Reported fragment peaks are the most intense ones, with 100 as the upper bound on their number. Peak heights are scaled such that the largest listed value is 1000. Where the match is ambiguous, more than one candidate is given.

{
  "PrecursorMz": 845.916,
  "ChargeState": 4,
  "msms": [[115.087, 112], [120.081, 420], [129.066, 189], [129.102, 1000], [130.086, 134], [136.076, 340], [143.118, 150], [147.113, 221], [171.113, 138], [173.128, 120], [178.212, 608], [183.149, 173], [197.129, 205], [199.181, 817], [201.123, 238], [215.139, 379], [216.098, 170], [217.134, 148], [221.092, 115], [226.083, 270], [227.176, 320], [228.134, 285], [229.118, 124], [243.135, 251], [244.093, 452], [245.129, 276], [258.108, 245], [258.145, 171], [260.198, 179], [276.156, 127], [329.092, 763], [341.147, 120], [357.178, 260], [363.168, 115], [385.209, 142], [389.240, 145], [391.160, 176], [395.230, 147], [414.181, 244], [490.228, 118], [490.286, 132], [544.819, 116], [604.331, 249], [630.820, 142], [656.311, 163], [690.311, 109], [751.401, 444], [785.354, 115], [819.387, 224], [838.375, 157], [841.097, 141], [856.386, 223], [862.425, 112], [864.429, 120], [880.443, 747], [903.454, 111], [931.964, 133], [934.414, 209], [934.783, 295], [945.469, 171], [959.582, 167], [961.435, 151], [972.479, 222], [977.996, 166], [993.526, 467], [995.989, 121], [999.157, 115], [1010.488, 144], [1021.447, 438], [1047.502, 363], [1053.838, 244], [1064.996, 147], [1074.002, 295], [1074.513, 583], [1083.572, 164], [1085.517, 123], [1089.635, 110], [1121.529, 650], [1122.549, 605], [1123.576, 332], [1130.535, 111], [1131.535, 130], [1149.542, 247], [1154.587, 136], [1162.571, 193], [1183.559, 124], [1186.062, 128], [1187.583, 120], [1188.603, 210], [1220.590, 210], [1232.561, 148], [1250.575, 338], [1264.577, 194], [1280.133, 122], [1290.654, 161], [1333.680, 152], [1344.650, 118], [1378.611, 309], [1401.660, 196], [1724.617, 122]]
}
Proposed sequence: unknown
Measured neutral mass: 3379.635 Da

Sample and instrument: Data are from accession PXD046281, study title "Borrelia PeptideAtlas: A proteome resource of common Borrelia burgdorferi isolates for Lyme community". Taxonomy: Borreliella burgdorferi. Sample conditions: run type: fraction series; strain: B31-5A4; extract: total proteome, high pH reversed-phase fractionation; fraction: fraction 13.